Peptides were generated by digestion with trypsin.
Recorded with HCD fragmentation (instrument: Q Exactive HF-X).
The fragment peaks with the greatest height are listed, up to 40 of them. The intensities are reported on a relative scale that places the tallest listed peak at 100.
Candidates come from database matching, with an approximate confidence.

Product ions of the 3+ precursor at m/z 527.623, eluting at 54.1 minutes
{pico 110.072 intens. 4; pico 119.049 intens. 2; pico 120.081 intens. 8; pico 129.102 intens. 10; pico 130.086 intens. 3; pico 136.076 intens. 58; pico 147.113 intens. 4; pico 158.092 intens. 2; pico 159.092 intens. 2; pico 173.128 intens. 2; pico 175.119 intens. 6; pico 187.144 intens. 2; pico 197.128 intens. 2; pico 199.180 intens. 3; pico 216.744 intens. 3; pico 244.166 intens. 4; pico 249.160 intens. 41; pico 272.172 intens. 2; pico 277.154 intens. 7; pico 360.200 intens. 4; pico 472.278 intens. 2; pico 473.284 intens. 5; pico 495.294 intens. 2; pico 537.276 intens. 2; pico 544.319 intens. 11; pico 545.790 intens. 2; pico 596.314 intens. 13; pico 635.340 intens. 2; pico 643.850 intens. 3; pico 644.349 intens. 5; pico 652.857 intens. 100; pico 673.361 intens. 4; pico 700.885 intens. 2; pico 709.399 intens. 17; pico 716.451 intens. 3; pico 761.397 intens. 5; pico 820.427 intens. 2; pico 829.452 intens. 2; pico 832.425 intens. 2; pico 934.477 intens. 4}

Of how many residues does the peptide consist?
13 amino acid residues.

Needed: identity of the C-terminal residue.
That is arginine (R).

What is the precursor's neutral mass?
Neutral mass = 3 × (m/z − 1.00728) = 1579.847 Da.

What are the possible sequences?
YILTRNFEALNAR [0.99]

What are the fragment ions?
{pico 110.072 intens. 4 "?"; pico 119.049 intens. 2 "?"; pico 120.081 intens. 8 "imm. F"; pico 129.102 intens. 10 "?"; pico 130.086 intens. 3 "?"; pico 136.076 intens. 58 "imm. Y"; pico 147.113 intens. 4 "?"; pico 158.092 intens. 2 "y1-NH3"; pico 159.092 intens. 2 "?"; pico 173.128 intens. 2 "?"; pico 175.119 intens. 6 "y1"; pico 187.144 intens. 2 "?"; pico 197.128 intens. 2 "?"; pico 199.180 intens. 3 "?"; pico 216.744 intens. 3 "?"; pico 244.166 intens. 4 "?"; pico 249.160 intens. 41 "a2"; pico 272.172 intens. 2 "?"; pico 277.154 intens. 7 "b2"; pico 360.200 intens. 4 "y3"; pico 472.278 intens. 2 "?"; pico 473.284 intens. 5 "y4"; pico 495.294 intens. 2 "?"; pico 537.276 intens. 2 "y9-NH3²⁺"; pico 544.319 intens. 11 "y5"; pico 545.790 intens. 2 "y9²⁺"; pico 596.314 intens. 13 "y10²⁺"; pico 635.340 intens. 2 "?"; pico 643.850 intens. 3 "y11-H2O²⁺"; pico 644.349 intens. 5 "y11-NH3²⁺"; pico 652.857 intens. 100 "y11²⁺"; pico 673.361 intens. 4 "y6"; pico 700.885 intens. 2 "y12-NH3²⁺"; pico 709.399 intens. 17 "y12²⁺"; pico 716.451 intens. 3 "?"; pico 761.397 intens. 5 "?"; pico 820.427 intens. 2 "y7"; pico 829.452 intens. 2 "?"; pico 832.425 intens. 2 "?"; pico 934.477 intens. 4 "y8"}

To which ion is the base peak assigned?
The annotation at m/z 652.857 is y11²⁺, which stands for the last 11 residues (LTRNFEALNAR), charge 2+.

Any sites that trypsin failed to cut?
1 missed: after R5.

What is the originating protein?
Chromodomain-helicase-DNA-binding protein 4 (Chd4, Q6PDQ2), residues 981 to 993.

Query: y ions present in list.
y1, y3, y4, y5, y6, y7, y8, y9, y10, y11 and y12.